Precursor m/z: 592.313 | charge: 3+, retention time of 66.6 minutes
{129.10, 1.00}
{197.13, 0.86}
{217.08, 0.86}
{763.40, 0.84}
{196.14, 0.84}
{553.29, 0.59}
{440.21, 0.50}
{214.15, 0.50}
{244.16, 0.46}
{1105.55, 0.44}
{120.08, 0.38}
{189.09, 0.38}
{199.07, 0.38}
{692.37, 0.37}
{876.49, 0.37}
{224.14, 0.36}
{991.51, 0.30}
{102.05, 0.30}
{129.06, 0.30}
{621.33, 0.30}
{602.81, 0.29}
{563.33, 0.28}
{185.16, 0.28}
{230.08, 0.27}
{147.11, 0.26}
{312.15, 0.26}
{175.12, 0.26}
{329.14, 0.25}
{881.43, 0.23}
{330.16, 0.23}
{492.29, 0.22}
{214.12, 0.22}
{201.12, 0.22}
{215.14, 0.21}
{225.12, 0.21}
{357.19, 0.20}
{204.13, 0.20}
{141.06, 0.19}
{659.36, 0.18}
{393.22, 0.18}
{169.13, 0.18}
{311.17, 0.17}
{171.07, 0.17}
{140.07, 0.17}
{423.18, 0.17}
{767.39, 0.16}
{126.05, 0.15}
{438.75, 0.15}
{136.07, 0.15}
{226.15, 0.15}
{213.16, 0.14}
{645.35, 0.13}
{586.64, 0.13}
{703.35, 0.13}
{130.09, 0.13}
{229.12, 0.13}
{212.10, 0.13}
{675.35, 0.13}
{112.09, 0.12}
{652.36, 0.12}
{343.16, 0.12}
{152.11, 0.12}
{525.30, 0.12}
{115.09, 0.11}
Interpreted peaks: 147.11 is y1 +K, 244.16 is y2 +P, 563.33 is y4 +RY, 692.37 is y5 +E, 763.40 is y6 +A, 876.49 is y7 +L, 438.75 is y7²⁺, 991.51 is y8 +D, 1105.55 is y9 +N, 602.81 is y10²⁺ +V, 659.36 is y11²⁺ +I, 767.39 is y13²⁺ +SE, 129.10 is y1-H2O, 130.09 is y1-NH3, 226.15 is y2-H2O, 224.14 is b2-H2O, 225.12 is b2-NH3, 311.17 is b3-H2O, 312.15 is b3-NH3, 440.21 is b4-H2O, 652.36 is b6-H2O, 881.43 is b8-H2O, 214.15 is a2, 586.64 is p-NH3³⁺, 185.16 is internal IV-CO, 189.09 is internal SE-CO, 199.07 is internal SE-H2O, 201.12 is internal LS, 213.16 is internal IV, 214.12 is internal VN, 217.08 is internal SE, 229.12 is internal DL, 230.08 is internal ND, 329.14 is internal VND, 330.16 is internal LSE, 343.16 is internal NDL, 357.19 is internal AER, 102.05 is immonium E, 112.09 is immonium R-NH3, 136.07 is immonium Y
Best match: QLSEIVNDLAERYPK
ID confidence: confident
Theoretical neutral mass: 1773.9261 Da | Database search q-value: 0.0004 | Organism: Streptomyces coelicolor | Observed mass: 1773.917 Da | Order not fixed by the main ion series: Q1-L2, S3-E4, R12-Y13

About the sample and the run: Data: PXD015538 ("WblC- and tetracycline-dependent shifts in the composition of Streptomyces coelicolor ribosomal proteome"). Organism(s): Streptomyces coelicolor A3(2). Sample conditions: strain: A3(2); material: 70S ribosome fraction; genotype: wblC deletion mutant; treatment: tetracycline; dose: 0.25 µg/ml; time: 2 h. Digestion was done with trypsin. Instrument: Q Exactive; fragmentation: HCD.